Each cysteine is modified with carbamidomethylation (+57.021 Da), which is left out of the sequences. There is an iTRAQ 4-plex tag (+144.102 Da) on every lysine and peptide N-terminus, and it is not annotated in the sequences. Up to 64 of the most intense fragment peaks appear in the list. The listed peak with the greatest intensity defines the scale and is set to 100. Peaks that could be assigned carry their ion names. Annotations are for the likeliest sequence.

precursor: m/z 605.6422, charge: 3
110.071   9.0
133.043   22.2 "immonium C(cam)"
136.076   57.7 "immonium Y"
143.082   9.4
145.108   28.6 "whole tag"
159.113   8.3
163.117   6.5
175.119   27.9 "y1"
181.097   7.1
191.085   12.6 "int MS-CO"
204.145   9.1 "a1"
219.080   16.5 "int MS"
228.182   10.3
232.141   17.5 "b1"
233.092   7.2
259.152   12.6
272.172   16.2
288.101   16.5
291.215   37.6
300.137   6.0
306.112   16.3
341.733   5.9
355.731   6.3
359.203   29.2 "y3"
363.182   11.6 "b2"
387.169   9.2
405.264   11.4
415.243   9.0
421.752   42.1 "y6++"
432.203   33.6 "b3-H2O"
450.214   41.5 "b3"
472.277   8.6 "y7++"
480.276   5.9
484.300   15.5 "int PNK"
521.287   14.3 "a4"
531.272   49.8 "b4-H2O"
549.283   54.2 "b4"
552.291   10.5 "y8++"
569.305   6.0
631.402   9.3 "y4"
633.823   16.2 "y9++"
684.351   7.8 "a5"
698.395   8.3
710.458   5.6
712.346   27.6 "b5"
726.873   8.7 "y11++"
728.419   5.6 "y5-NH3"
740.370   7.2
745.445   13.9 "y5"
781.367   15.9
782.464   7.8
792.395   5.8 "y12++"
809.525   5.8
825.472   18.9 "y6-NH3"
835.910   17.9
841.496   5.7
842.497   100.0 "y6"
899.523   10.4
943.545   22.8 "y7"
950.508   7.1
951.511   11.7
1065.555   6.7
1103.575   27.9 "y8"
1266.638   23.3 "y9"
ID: SMSVYCTPNKPSR
Chance of being right: 0.99
PTMs: only the fixed ones; Chemical formula: C71[13C]6H127N21[15N]2O23S2; Calculated monoisotopic mass: 1813.9059 Da; Bond coverage: 11 of 12; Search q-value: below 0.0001; Protein match: Sarcoplasmic/endoplasmic reticulum calcium ATPase 2 (Atp2a2, O55143); Position in protein: 493-505; Precursor neutral mass: 1813.905 Da; Stretches of unproven order: P11-S12

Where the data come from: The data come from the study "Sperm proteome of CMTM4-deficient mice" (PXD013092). Sample species: Mus musculus. Recorded for this sample: material: sperm; itraq mix: Cmtm4 knockout and wild type. Proteins were digested with trypsin. Instrument = Q Exactive.